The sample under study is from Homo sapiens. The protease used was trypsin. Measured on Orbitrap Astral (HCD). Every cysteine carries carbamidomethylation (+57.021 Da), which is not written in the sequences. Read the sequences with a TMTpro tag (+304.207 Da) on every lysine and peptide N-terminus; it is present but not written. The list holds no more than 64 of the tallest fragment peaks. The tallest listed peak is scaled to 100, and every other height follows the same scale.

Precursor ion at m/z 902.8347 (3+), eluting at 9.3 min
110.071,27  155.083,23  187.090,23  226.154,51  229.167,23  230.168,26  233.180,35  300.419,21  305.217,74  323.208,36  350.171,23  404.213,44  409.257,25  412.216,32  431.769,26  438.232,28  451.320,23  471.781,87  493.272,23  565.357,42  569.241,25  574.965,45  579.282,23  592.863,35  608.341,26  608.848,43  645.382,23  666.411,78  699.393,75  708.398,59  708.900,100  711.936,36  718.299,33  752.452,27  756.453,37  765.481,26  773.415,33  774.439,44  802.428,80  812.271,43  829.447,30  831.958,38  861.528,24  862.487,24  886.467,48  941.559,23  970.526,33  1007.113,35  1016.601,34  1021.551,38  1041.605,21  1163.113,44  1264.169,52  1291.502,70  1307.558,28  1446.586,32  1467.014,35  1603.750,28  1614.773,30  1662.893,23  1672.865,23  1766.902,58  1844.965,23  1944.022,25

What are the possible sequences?
TRPWLQELSMGSPGPVTNK
Confidence in the match: secure, 99%
Competing matches: -

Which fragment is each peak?
412.216 PVTN internal, 431.769 y5 2+, 451.320 y1, 565.357 y2, 608.341 b7 2+, 666.411 y3, 699.393 b9-H2O 2+, 708.398 b9 2+, 708.900 b9 2+ M+1, 765.481 y4, 802.428 b11 2+, 941.559 b5-NH3, 1016.601 y7, 1672.865 b12-H2O, 1844.965 b14

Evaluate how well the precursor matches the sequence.
The deviation from the calculated m/z of 902.8346 is +0.1 ppm.